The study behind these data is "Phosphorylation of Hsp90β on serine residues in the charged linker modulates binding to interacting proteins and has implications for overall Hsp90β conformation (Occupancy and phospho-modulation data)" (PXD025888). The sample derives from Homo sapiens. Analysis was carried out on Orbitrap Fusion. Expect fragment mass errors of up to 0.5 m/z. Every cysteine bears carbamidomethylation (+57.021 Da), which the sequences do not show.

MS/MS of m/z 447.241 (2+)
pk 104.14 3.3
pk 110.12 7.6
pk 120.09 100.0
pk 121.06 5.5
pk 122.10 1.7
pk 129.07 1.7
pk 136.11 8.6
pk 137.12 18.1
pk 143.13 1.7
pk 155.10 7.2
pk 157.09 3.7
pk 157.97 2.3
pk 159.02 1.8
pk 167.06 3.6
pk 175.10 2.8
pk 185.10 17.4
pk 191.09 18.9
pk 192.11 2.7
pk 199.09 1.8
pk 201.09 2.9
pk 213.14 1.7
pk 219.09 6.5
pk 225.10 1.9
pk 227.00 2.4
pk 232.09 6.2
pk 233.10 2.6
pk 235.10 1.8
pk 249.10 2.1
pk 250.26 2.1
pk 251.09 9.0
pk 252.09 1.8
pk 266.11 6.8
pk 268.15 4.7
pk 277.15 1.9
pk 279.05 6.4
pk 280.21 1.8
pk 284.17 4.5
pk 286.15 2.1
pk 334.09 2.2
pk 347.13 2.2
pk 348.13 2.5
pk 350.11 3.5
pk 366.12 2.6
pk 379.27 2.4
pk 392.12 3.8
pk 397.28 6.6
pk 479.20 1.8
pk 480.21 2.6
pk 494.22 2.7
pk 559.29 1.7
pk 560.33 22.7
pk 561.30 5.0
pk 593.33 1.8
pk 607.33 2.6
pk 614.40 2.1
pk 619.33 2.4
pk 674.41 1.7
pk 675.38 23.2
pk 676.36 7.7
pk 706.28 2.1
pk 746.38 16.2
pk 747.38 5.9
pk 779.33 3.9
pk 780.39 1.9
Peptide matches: {"FADYLVR(+10.01)": "99%"}
Modifications: a heavy SILAC label on R7; Theoretical neutral mass: 892.4682 Da; Source protein: Late secretory pathway protein AVL9 homolog (AVL9, Q8NBF6); Position in protein: 476-482; Organism: Homo sapiens; Measured neutral mass: 892.467 Da
Annotation:
- 136.11: Y immonium
- 167.06: y1-H2O
- 185.10: y1
- 191.09: a2
- 201.09: b2-H2O
- 219.09: b2
- 284.17: y2
- 334.09: b3
- 379.27: y3-H2O
- 397.28: y3
- 479.20: b4-H2O
- 560.33: y4
- 561.30: y4 13C
- 675.38: y5
- 676.36: y5 13C
- 746.38: y6
- 747.38: y6 13C